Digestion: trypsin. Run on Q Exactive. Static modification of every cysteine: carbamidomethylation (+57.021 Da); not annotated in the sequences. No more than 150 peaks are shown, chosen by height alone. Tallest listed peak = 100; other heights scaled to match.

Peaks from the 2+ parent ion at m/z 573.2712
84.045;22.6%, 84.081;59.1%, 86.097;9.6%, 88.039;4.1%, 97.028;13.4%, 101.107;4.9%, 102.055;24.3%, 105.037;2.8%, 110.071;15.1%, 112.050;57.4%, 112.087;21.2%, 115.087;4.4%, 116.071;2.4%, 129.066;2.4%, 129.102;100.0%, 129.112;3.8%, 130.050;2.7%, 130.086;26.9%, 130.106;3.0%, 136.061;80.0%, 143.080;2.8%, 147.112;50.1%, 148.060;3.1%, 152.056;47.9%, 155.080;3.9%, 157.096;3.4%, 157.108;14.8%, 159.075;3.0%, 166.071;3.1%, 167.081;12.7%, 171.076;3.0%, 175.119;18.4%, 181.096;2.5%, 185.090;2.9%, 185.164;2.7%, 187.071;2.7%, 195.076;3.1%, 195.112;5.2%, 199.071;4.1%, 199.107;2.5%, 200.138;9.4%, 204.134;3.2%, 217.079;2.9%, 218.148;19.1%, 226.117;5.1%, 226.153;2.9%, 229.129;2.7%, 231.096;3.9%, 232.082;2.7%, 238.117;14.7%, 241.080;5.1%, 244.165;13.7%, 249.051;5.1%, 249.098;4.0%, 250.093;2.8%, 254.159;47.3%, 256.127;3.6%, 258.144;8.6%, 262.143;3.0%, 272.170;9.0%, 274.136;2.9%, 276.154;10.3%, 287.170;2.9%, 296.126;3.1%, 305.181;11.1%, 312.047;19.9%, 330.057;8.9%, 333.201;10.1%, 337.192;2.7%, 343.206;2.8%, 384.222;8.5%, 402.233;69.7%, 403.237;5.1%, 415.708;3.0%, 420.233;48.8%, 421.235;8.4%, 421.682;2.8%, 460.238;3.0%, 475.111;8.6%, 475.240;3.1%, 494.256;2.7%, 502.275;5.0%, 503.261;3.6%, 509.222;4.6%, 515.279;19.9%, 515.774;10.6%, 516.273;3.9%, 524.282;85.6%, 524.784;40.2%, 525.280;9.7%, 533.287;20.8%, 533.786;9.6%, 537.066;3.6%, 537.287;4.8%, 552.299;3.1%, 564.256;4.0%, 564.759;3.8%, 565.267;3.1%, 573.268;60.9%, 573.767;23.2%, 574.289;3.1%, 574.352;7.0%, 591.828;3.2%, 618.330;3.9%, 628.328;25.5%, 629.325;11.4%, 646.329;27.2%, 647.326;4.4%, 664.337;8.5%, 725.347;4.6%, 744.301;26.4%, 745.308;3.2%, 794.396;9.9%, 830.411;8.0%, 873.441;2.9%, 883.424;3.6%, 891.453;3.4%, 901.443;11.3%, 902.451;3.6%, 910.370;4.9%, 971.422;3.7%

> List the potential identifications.
RPPS(ph)PEPSAK - 99%

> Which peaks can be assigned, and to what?
84.045: Imm-E-H2O | 84.081: Imm-K-NH3 | 101.107: Imm-K | 102.055: Imm-E | 112.087: Imm-R-NH3 | 129.102: y_1-H2O | 129.112: a_1 | 130.086: y_1-NH3 | 147.112: y_1 | 200.138: y_2-H2O | 218.148: y_2 | 238.117: internal PSA-H2O | 254.159: b_2 | 256.127: internal PSA | 287.170: y_3-H2O | 305.181: y_3 | 333.201: b_3-H2O | 384.222: y_4-H2O | 402.233: y_4 | 403.237: y_4 iso1 | 415.708: b_8-H3PO4++ | 420.233: b_4-H3PO4 | 421.235: b_4-H3PO4 iso1 | 524.282: parent-H3PO4++ | 524.784: parent-H3PO4++ iso1 | 564.256: parent-H2O++ | 564.759: parent-H2O++ iso1 | 573.268: parent++ | 573.767: parent++ iso1 | 628.328: y_6 | 646.329: b_6-H3PO4 | 647.326: b_6-H3PO4 iso1 | 744.301: b_6 | 745.308: b_6 iso1 | 794.396: y_8-H3PO4 | 830.411: b_8-H3PO4 | 891.453: y_9-H3PO4 | 901.443: b_9-H3PO4 | 902.451: b_9-H3PO4 iso1 | 910.370: b_8-H2O | 971.422: y_9-H2O

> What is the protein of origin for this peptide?
Spectrin beta chain (Sptbn1, A6JQC5, Rattus norvegicus), residues 2099 to 2108.